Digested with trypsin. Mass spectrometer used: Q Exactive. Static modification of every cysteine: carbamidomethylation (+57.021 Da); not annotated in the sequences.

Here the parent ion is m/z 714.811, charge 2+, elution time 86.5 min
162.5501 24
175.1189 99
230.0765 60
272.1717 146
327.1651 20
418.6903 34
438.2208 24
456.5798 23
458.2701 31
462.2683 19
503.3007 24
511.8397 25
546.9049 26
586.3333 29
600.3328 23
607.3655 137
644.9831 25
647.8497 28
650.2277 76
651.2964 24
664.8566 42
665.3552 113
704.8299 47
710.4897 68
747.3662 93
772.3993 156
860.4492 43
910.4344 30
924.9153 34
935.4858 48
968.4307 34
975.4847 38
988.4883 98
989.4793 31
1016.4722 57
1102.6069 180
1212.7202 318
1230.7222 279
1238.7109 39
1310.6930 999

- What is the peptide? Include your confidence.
  NDLS(+79.97)FDAQSVPR (near certain, 99%)

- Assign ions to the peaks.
  - y1, 175.1189
- b2, 230.0765
- y2, 272.1717
- y4, 458.2701
- y5, 586.3333
- y7, 772.3993
- y9-H3PO4, 988.4883

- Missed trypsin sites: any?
  None were missed.

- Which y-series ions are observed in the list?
  y1, y2, y4, y5 and y7.